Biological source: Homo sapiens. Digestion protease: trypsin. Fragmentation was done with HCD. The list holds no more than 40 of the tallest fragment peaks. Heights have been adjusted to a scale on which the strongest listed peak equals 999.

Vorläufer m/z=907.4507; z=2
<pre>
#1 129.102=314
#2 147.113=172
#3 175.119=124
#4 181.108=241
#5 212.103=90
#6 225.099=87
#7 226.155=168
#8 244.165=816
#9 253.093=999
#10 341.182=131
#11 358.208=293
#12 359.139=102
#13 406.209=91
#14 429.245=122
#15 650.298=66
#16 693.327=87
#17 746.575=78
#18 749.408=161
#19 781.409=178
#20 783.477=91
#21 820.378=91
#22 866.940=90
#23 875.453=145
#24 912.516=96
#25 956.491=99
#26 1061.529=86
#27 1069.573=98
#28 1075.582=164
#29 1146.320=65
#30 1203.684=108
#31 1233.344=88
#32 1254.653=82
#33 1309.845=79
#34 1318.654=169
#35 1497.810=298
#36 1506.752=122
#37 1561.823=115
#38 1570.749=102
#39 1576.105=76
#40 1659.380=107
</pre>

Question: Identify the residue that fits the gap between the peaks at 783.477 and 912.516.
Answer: Measured gap 129.039 versus residue mass 129.043: a match to glutamate (E).

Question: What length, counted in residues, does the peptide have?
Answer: Residue count: 15.

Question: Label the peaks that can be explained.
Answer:
147.113 y1 +K
244.165 y2 +P
358.208 y3 +N
429.245 y4 +A
783.477 y7 +LQL
912.516 y8 +E
1075.582 y9 +Y
1203.684 y10 +K
1561.823 y13 +PNM(+15.99)
781.409 y13^2
253.093 b2 +HD
693.327 b11^2
1570.749 b13 +AN
129.102 y1-18
226.155 y2-18
341.182 y3-17
1497.810 y13-64
749.408 y13-64^2
225.099 a2
875.453 p-64^2
212.103 int. PN
359.139 int. PNM(+15.99)
650.298 int. PNM(+15.99)KY

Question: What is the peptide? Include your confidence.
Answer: HDPNM(+15.99)KYELQLANPK (99%)

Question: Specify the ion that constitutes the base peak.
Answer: The signal at m/z 253.093 is annotated b2: the first 2 residues (HD), charge 1+.

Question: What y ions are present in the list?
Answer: y1, y2, y3, y4, y7, y8, y9, y10 and y13.

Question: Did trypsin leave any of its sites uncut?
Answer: 1 missed: after K6.